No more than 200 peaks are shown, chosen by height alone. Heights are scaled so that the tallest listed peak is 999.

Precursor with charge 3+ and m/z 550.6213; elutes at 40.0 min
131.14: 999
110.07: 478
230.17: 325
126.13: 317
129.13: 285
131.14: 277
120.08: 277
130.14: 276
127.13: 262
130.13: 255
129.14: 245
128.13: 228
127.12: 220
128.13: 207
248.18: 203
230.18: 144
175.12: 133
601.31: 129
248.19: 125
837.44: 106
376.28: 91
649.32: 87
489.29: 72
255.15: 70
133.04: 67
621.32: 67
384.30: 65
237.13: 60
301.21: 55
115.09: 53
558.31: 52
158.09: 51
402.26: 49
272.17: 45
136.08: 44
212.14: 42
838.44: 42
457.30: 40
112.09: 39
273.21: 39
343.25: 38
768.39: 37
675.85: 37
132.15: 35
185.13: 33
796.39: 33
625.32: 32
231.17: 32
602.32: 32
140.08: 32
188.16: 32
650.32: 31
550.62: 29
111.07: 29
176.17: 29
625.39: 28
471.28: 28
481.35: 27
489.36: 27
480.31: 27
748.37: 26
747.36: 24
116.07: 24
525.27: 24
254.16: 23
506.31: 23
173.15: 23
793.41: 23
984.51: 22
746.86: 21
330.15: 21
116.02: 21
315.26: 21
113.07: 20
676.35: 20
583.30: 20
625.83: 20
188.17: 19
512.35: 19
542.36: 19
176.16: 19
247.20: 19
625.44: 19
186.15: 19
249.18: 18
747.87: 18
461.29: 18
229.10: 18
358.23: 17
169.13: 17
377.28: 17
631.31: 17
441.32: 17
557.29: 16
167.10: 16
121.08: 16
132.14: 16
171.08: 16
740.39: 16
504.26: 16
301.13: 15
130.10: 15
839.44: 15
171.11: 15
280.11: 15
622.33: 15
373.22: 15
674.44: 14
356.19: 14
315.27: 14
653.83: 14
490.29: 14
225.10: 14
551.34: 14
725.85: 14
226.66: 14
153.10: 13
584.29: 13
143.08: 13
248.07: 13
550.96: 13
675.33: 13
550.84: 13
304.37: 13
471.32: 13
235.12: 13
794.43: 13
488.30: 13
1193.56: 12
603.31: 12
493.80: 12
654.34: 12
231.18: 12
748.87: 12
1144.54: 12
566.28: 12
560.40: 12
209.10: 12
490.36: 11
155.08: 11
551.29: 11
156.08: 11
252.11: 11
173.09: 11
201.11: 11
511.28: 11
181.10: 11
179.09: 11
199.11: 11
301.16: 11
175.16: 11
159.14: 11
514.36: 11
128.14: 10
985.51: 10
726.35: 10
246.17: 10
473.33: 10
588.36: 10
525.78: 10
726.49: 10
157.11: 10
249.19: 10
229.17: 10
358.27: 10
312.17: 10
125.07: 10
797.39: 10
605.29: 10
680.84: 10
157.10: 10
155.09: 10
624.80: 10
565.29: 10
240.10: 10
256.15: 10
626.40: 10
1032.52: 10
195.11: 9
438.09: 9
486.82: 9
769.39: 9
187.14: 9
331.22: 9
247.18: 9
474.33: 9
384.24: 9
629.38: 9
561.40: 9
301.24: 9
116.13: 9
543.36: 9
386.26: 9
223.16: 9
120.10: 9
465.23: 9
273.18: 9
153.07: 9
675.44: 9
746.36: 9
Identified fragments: 131.14 reporter ion, 230.17 intact tag, 126.13 reporter ion, 129.13 reporter ion, 131.14 reporter ion, 120.08 imm F, 130.14 reporter ion, 127.13 reporter ion, 130.13 reporter ion, 129.14 reporter ion, 128.13 reporter ion, 127.12 reporter ion, 128.13 reporter ion, 175.12 y1, 601.31 y5, 837.44 y7-NH3, 649.32 b4, 489.29 b3, 255.15 y2-NH3, 133.04 imm C(cam), 621.32 a4, 301.21 b1, 158.09 y1-NH3, 402.26 b2, 272.17 y2, 838.44 y7-NH3 iso1, 112.09 imm R-NH3, 273.21 a1, 768.39 a5, 132.15 reporter ion iso1, 796.39 b5, 231.17 intact tag iso1, 602.32 y5 iso1, 650.32 b4 iso1, 550.62 parent+++, 471.28 b3-H2O, 525.27 b7++, 254.16 y2-H2O, 984.51 y8-NH3, 330.15 int. PMT, 583.30 y5-H2O, 461.29 a3, 631.31 b4-H2O, 121.08 imm F iso1, 132.14 reporter ion iso1, 740.39 y6-NH3, 504.26 y4, 839.44 y7-NH3 iso2, 622.33 a4 iso1, 373.22 y3, 356.19 y3-NH3, 490.29 b3 iso1, 584.29 y5-NH3, 550.96 parent+++ iso1, 675.33 y11++, 603.31 y5 iso2, 1144.54 y9-NH3, 551.29 parent+++ iso2, 301.16 y5++, 128.14 reporter ion, 985.51 y8-NH3 iso1, 525.78 b7++ iso1, 157.11 y1-H2O, 797.39 b5 iso1, 680.84 b10-H2O++, 624.80 y10++, 565.29 b8-NH3++, 256.15 y2-NH3 iso1, 1032.52 b7-NH3, 769.39 a5 iso1, 384.24 b2-H2O, 273.18 y2 iso1
Interpretation: (tmt)-ATSC(cam)FPRPMTPR
Confidence: confident, 99%
PTMs: a TMT 6/10/11-plex tag on the N-terminus and carbamidomethylation on C4
Chemical formula: C68[13C]4H117N20[15N]O19S2
Theoretical neutral mass: 1648.8381 Da
Intensity explained: 65%
Backbone bonds with an ion: 10 of 11
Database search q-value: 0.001
Source protein: Nuclear mitotic apparatus protein 1 (NUMA1, Q14980)
Neutral mass: 1648.842 Da
Order not shown by the fragments: P6-R7

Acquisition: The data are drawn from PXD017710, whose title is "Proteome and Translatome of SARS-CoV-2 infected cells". Origin (species): Homo sapiens. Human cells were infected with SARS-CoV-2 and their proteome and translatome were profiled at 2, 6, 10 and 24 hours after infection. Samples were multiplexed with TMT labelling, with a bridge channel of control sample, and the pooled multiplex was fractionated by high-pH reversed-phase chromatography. Conditions of this sample: run type: fraction series; material: cells; fraction: 8. Digestion of the proteins employed trypsin. Acquired on Q Exactive HF with HCD.